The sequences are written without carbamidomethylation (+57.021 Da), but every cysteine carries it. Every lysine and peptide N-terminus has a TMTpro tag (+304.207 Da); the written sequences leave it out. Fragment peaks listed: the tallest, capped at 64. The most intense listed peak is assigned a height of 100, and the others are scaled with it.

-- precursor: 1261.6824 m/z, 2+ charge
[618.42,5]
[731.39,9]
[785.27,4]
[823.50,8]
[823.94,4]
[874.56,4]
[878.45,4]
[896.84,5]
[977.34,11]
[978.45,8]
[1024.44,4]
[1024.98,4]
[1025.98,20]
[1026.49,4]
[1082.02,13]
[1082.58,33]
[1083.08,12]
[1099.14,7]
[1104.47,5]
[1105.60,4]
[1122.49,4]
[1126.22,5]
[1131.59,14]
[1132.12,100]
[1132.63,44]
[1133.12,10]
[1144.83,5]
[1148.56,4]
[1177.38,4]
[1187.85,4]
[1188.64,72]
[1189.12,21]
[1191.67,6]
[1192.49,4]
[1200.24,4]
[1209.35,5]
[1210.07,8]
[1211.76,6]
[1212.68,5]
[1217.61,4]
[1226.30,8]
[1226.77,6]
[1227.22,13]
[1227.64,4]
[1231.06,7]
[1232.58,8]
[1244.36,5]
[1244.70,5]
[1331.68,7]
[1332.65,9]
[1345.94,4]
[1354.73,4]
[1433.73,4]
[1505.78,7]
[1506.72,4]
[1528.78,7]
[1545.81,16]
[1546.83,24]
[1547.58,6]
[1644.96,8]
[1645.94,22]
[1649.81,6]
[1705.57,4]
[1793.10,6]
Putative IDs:
- AGDAAALTEQVTIVFEELVIE 0.90
Mods: only the fixed ones; Monoisotopic mass: 2521.3488 Da; Mass error: +0.6 ppm; Share of listed intensity explained: 15%; Protein's organism: Streptomyces formicae; Precursor neutral mass: 2521.350 Da; Order not fixed by the main ion series: A1-L7, T8-E9, T12-I13, E16-E21
Peak assignments:
[618.42,5] = n/a
[731.39,9] = y6
[785.27,4] = n/a
[823.50,8] = n/a
[823.94,4] = n/a
[874.56,4] = b7
[878.45,4] = y7
[896.84,5] = n/a
[977.34,11] = y8
[978.45,8] = y8 iso1
[1024.44,4] = n/a
[1024.98,4] = n/a
[1025.98,20] = n/a
[1026.49,4] = n/a
[1082.02,13] = n/a
[1082.58,33] = n/a
[1083.08,12] = n/a
[1099.14,7] = n/a
[1104.47,5] = b9
[1105.60,4] = b9 iso1
[1122.49,4] = n/a
[1126.22,5] = n/a
[1131.59,14] = n/a
[1132.12,100] = n/a
[1132.63,44] = n/a
[1133.12,10] = n/a
[1144.83,5] = n/a
[1148.56,4] = n/a
[1177.38,4] = n/a
[1187.85,4] = n/a
[1188.64,72] = n/a
[1189.12,21] = n/a
[1191.67,6] = y10
[1192.49,4] = y10 iso1
[1200.24,4] = n/a
[1209.35,5] = n/a
[1210.07,8] = n/a
[1211.76,6] = n/a
[1212.68,5] = n/a
[1217.61,4] = n/a
[1226.30,8] = n/a
[1226.77,6] = n/a
[1227.22,13] = n/a
[1227.64,4] = n/a
[1231.06,7] = n/a
[1232.58,8] = b10
[1244.36,5] = n/a
[1244.70,5] = n/a
[1331.68,7] = b11
[1332.65,9] = n/a
[1345.94,4] = n/a
[1354.73,4] = n/a
[1433.73,4] = n/a
[1505.78,7] = n/a
[1506.72,4] = n/a
[1528.78,7] = b13-NH3
[1545.81,16] = b13
[1546.83,24] = n/a
[1547.58,6] = n/a
[1644.96,8] = b14
[1645.94,22] = n/a
[1649.81,6] = n/a
[1705.57,4] = n/a
[1793.10,6] = n/a

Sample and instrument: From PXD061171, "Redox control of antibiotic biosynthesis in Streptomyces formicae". Sample from Streptomyces formicae. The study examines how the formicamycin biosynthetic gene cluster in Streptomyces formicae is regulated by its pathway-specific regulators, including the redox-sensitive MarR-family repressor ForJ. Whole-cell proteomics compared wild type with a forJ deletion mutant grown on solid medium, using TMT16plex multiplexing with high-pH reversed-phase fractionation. Experimental condition: material: whole-cell biomass; medium: SFM agar; time: 5 days growth. The digest was prepared with trypsin. Instrument = Orbitrap Eclipse; fragmentation = CID. Fragment m/z values are accurate only to about 0.5.